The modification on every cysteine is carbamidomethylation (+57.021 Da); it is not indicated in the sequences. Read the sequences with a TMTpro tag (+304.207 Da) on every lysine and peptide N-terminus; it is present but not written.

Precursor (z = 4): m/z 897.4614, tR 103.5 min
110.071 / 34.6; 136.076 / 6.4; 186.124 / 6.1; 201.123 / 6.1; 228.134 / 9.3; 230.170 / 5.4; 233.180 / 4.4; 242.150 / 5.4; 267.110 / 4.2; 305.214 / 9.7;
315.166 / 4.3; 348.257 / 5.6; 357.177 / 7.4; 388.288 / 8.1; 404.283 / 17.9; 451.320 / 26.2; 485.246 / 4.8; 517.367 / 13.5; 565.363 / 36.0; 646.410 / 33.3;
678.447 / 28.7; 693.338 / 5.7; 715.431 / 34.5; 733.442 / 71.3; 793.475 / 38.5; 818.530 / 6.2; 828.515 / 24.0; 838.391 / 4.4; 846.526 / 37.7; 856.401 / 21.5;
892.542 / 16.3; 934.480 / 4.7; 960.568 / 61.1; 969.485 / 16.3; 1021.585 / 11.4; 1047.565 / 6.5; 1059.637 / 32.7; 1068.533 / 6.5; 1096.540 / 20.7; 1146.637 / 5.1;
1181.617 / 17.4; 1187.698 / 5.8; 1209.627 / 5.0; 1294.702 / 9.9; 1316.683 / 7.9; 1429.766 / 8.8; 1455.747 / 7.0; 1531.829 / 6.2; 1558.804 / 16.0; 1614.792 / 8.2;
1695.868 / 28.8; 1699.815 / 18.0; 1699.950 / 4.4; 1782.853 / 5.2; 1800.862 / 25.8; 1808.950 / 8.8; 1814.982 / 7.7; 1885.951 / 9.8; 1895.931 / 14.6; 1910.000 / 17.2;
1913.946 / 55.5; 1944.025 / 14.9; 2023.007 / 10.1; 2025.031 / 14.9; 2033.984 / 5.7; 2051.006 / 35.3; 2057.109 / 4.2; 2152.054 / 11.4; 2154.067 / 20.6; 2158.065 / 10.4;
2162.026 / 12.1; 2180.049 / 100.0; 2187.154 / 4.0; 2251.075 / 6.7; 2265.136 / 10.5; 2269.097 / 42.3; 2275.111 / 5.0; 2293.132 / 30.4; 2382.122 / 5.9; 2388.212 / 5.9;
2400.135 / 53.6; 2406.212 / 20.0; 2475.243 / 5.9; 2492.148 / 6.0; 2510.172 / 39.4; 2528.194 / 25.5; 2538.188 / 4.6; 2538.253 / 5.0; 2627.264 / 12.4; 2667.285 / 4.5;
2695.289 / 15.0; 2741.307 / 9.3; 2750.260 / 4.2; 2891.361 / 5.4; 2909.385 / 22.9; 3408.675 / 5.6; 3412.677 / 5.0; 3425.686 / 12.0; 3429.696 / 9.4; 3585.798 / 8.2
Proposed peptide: VLESINVQMDEDTLHEILCEVDLNK + a sodium ion in place of a proton (+21.982 Da) (site open)
P(correct): 0.90
Neutral mass: 3585.816 Da
Peak labels:
b16 2180.05
b4 733.44
b6 960.57
y17 2400.14
y16 2269.10
y18-H2O 2510.17
y4 793.48
b5 846.53
y2 565.36
imm(H) 110.07
b4-H2O 715.43
b3 646.41
b7 1059.64
b17 2293.13
y11 1695.87
y3 678.45
y1 451.32
y18 2528.19
b5-H2O 828.52
b22 2909.39
y15 2154.07
b18 2406.21
b1 404.28
y7 1181.62
y13 1910.00
y5 892.54
y10 1558.80
b20 2695.29
y14 2025.03
b2 517.37
y19 2627.26
b16-H2O 2162.03
a16 2152.05
y6 1021.59
a17 2265.14
y8 1294.70
intact tag 305.21
int IN 228.13
y20 2741.31
y12 1808.95
y16-H2O 2251.08
y15-H2O^2 1068.53
a5 818.53
int SI 201.12
y17-H2O 2382.12
b18-H2O 2388.21
b8 1187.70
b22-H2O 2891.36
b17-H2O 2275.11
a20 2667.29
int SIN 315.17

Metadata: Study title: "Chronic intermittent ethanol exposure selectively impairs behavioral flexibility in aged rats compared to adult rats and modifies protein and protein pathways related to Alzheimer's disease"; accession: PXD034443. The material is from Rattus norvegicus. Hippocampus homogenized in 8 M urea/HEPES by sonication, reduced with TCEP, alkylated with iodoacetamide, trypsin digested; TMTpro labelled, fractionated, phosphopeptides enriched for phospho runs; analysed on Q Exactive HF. Recorded for this sample: material: hippocampus; time: aged (70 weeks old at start); tmt mix: ethanol gavage and water gavage rats; fraction: 23. Enzyme used for proteolysis: trypsin. The instrument in this experiment was Q Exactive HF.